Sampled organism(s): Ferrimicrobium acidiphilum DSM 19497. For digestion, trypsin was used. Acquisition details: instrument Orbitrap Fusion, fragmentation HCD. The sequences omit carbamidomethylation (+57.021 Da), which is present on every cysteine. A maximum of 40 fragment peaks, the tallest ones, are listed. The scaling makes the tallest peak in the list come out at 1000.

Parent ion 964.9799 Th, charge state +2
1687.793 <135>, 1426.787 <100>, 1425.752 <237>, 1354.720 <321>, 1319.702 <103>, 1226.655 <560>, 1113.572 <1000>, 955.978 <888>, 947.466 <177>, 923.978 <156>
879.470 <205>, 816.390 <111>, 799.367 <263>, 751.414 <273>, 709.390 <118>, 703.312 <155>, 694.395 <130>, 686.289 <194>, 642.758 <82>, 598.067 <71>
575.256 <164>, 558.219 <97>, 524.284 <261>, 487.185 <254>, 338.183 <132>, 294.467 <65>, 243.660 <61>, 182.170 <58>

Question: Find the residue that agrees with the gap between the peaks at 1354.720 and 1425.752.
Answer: It works out to 71.032, which fits alanine (A) (residue mass 71.037).

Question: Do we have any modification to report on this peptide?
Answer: Yes, the following: oxidation on M4.

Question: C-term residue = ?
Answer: R (arginine).

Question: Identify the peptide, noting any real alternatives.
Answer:
1. QLDM[Oxidation]AQIFSQGGISVYR	0.99

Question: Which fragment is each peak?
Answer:
* 338.183 = y2
* 487.185 = b4-NH3
* 524.284 = y4
* 558.219 = b5-NH3
* 575.256 = b5
* 686.289 = b6-NH3
* 694.395 = y6
* 703.312 = b6
* 751.414 = y7
* 799.367 = b7-NH3
* 816.390 = b7
* 879.470 = y8
* 955.978 = p-H2O^2
* 1113.572 = y10
* 1226.655 = y11
* 1354.720 = y12
* 1425.752 = y13
* 1687.793 = y15

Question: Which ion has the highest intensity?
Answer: The m/z 1113.572 peak is y10, meaning the last 10 residues (FSQGGISVYR), charge 1+.

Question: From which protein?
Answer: N-acetylglucosaminyl-diphospho-decaprenol L-rhamnosyltransferase (wbbL1, A0A0D8FXU0), residues 874 to 890.